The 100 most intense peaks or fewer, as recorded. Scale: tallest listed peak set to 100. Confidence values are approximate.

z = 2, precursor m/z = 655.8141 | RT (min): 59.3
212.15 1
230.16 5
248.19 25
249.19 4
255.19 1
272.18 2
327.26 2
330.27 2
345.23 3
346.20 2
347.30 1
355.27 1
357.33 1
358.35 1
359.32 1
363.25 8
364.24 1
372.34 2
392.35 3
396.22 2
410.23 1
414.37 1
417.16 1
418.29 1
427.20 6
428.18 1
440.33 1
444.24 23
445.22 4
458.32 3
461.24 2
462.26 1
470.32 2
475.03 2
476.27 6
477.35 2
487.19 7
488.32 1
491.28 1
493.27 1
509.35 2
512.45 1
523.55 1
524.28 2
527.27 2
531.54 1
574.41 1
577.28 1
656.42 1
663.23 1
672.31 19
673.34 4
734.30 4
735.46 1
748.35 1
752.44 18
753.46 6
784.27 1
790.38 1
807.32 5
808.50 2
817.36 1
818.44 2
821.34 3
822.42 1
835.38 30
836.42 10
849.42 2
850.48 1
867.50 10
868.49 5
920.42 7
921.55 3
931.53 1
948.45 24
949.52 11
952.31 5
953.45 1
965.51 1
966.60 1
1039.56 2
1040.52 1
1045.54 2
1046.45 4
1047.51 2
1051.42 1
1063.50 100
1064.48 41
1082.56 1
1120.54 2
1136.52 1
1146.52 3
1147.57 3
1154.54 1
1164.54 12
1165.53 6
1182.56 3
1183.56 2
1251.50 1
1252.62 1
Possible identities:
1. RDGDDIYLDTK (confident)
Modified residues: none
Precursor mass error: -1.0 ppm
Explained intensity: 78%
Backbone bonds with an ion: 8 of 10
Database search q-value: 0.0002
From protein: DUF366 domain-containing protein (B9G79_08040, A0A1Z3N7S5)
Position in protein: 109-119
Protein's organism: Bdellovibrio bacteriovorus
Assignments:
  248.19 y2
  363.25 y3
  476.27 y4
  752.44 y6
  867.50 y7
  1039.56 y9
  272.18 b2
  444.24 b4
  672.31 b6
  835.38 b7
  948.45 b8
  1063.50 b9
  1164.54 b10
  230.16 y2-H2O
  345.23 y3-H2O
  458.32 y4-H2O
  427.20 b4-NH3
  1045.54 b9-H2O
  1046.45 b9-NH3
  1146.52 b10-H2O
  807.32 a7
  920.42 a8
  364.24 y3 iso1
  428.18 b4-NH3 iso1
  445.22 b4 iso1
  477.35 y4 iso1
  673.34 b6 iso1
  753.46 y6 iso1
  836.42 b7 iso1
  868.49 y7 iso1
  949.52 b8 iso1
  1040.52 y9 iso1
  1047.51 b9-NH3 iso1
  1064.48 b9 iso1
  1165.53 b10 iso1

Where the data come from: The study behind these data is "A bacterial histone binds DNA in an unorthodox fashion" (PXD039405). The sample: organism: Bdellovibrio bacteriovorus; material: cells; extract: sucrose gradient top fraction (soluble cytosolic proteins); method: LTQ Orbitrap Velos, CID, 120 min stepped gradient. The proteins were cleaved with trypsin. For these spectra the fragmentation method was CID. The fragment scans are low resolution (about ±0.5 m/z).